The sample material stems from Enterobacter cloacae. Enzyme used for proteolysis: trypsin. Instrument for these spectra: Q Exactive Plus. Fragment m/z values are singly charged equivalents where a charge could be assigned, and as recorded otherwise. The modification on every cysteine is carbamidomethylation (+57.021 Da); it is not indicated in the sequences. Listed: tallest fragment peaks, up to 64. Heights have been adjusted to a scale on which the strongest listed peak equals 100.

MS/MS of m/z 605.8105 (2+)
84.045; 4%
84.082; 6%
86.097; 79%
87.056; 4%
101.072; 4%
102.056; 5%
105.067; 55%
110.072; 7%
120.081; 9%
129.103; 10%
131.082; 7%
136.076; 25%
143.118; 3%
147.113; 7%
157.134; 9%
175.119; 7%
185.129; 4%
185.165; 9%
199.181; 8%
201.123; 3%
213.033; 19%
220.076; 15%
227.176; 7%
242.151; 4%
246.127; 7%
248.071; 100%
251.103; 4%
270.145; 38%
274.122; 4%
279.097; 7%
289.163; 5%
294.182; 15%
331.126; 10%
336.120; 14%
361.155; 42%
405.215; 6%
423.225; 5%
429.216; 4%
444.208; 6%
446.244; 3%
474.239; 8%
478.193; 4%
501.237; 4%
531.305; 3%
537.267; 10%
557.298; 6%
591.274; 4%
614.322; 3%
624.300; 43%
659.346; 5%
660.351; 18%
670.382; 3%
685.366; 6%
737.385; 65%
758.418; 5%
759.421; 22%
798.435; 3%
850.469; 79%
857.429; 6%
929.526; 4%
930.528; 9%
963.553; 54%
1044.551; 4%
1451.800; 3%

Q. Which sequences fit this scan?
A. SCIIISNEFK, probability 0.99

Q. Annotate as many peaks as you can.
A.
84.045	immonium E-H2O
84.082	immonium K-NH3
86.097	immonium L/I
87.056	immonium N
102.056	immonium E
120.081	immonium F
129.103	y1-H2O
147.113	y1
199.181	int(II-CO)
201.123	int(IS)
220.076	a2
227.176	int(II)
246.127	int(CI-CO)
248.071	b2
274.122	int(CI)
294.182	y2
331.126	int(SNE)
361.155	b3
405.215	y3-H2O
423.225	y3
444.208	int(ISNE)
446.244	a4
474.239	b4
478.193	int(SNEF)
537.267	y4
624.300	y5
737.385	y6
850.469	y7
963.553	y8

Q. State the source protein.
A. Immunity MXAN-0049 protein domain-containing protein (WP5S18C02_13130, A0A6S5JT02), residues 158 to 167; number of other genes with the same peptide: 2.

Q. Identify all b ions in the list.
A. b2, b3 and b4.